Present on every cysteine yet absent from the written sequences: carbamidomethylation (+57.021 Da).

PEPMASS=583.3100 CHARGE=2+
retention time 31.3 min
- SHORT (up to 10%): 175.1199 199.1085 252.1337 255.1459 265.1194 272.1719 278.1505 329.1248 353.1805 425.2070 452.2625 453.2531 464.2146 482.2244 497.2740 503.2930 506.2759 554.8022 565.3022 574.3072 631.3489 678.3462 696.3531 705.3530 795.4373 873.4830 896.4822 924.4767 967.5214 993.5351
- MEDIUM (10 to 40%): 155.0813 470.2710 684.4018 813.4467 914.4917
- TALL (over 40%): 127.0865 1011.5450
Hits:
#1 GPPTETLPTPR | good, 90%
Molecular formula: C51H84N14O17 | Error: -7.2 ppm | Bonds covered: 8 of 10 | Source protein: Brevican core protein (BCAN, Q96GW7) | Protein positions: 537-547 | Neutral mass: 1164.605 Da
Identified fragments: a2 = 127.09; b2 = 155.08; y1 = 175.12; internal-PT = 199.11; b3 = 252.13; y2-NH3 = 255.15; y2 = 272.17; b4 = 353.18; y4-H2O = 452.26; b5-H2O = 464.21; y4 = 470.27; b5 = 482.22; y9-H2O++ = 497.27; y9++ = 506.28; y10++ = 554.80; parent-H2O++ = 574.31; b7-H2O = 678.35; y6 = 684.40; b7 = 696.35; y7-H2O = 795.44; y7 = 813.45; y8-H2O = 896.48; y8 = 914.49; y9-H2O = 993.54; y9 = 1011.55

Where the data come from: Species sampled: Homo sapiens. Fragmentation: HCD.